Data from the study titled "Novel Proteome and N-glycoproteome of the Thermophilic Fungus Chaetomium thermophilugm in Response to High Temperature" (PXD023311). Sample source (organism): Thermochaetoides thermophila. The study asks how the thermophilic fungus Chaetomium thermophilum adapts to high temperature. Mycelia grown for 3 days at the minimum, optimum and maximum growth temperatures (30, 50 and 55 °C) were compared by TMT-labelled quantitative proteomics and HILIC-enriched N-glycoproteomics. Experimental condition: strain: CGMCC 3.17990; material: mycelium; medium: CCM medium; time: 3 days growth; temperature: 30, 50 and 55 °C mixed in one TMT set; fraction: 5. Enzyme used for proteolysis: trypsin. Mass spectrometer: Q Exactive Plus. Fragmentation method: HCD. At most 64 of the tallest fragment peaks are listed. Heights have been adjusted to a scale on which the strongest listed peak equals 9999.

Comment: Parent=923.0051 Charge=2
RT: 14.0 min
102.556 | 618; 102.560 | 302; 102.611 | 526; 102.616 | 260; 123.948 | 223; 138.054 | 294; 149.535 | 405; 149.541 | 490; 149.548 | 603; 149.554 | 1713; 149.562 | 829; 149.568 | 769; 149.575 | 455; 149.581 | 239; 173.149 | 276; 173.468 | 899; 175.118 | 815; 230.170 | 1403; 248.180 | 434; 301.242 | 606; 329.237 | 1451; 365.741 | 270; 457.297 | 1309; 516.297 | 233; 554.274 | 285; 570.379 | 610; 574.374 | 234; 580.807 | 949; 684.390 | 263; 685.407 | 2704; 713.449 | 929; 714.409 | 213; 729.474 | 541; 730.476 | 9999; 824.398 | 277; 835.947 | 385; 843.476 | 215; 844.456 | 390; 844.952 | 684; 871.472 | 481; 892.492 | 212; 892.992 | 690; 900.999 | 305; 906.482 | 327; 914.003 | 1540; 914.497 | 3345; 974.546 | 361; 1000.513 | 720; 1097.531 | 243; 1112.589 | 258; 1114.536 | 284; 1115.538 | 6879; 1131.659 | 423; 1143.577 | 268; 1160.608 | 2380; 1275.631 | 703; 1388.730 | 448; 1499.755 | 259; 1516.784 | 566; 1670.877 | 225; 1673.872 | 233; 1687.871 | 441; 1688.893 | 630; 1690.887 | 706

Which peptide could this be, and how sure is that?
1. (+229.16)-VQLDGEEDPTK(+229.16)R [99%]

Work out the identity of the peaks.
175.118,y1
230.170,tag ion
301.242,a1
329.237,b1
457.297,b2
570.379,b3
580.807,y8²⁺
685.407,b4
713.449,y4-NH3
730.476,y4
835.947,b11²⁺
843.476,a6
871.472,b6
914.003,parent-H2O²⁺
914.497,parent-NH3²⁺
974.546,y6
1000.513,b7
1097.531,b8-H2O
1115.538,b8
1143.577,y8-NH3
1160.608,y8
1275.631,y9
1388.730,y10
1499.755,y11-NH3
1516.784,y11